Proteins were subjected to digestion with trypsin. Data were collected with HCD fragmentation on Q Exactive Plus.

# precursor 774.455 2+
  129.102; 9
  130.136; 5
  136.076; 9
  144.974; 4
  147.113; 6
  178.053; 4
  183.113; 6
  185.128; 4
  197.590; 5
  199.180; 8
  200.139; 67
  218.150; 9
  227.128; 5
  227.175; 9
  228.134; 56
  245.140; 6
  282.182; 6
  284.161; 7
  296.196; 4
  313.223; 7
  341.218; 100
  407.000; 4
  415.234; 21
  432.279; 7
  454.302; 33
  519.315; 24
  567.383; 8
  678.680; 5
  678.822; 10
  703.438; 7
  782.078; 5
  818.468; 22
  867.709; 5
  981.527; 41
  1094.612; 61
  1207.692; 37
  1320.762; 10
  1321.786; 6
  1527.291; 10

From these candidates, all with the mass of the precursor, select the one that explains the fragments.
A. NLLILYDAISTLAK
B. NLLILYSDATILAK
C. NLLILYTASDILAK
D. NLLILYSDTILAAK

Candidate A. b and y ions that find a matching peak: 14 for A, 11 for B, 11 for C and 11 for D.

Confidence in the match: very high
Fragment ions: 147.113 -> y1, 218.150 -> y2, 432.279 -> y4, 519.315 -> y5, 703.438 -> y7, 818.468 -> y8, 981.527 -> y9, 1094.612 -> y10, 1207.692 -> y11, 1320.762 -> y12, 228.134 -> b2, 341.218 -> b3, 454.302 -> b4, 567.383 -> b5, 129.102 -> y1-H2O, 200.139 -> a2, 313.223 -> a3, 185.128 -> internal-AI, 199.180 -> internal-LL-CO, 227.175 -> internal-LL, 136.076 -> Imm-Y